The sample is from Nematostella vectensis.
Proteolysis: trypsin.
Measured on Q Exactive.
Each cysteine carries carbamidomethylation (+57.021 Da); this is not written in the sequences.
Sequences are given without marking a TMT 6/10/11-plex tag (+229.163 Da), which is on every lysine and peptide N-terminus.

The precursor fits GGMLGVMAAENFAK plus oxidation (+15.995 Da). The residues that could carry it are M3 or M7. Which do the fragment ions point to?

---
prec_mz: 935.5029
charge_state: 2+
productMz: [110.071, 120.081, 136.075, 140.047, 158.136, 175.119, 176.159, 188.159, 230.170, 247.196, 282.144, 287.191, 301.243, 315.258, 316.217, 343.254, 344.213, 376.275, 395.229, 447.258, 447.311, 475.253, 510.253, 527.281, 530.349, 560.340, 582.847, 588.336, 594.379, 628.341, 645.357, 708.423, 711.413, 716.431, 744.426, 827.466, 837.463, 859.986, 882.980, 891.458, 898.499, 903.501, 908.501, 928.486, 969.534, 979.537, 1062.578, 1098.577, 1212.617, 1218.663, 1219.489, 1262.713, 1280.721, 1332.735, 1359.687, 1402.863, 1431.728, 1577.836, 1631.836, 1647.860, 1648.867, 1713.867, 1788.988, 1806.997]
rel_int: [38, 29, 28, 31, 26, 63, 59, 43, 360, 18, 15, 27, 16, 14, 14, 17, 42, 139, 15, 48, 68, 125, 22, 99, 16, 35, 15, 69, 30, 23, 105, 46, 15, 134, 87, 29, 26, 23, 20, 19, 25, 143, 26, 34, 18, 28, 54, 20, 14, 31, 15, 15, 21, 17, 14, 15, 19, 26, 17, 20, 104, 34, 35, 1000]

Ion evidence (b3+ at 475.253, b5+ at 645.357 and b6+ at 744.426) fits M7, not M3. M7 is the site: GGMLGVM[Oxidation]AAENFAK.

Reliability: 99%
Matched peaks: 376.275 y1+ | 447.311 y2+ | 594.379 y3+ | 708.423 y4+ | 837.463 y5+ | 908.501 y6+ | 979.537 y7+ | 287.191 b1+ | 344.213 b2+ | 475.253 b3+ | 588.336 b4+ | 645.357 b5+ | 744.426 b6+ | 891.458 b7+ | 1062.578 y8-CH4SO+ | 1218.663 y10-CH4SO+ | 827.466 b7-CH4SO+ | 898.499 b8-CH4SO+ | 969.534 b9-CH4SO+ | 1098.577 b10-CH4SO+ | 1212.617 b11-CH4SO+ | 1359.687 b12-CH4SO+ | 316.217 a2+ | 447.258 a3+ | 560.340 a4+ | 716.431 a6+ | 903.501 p-CH4SO++ | 120.081 imm(F) | 230.170 intact tag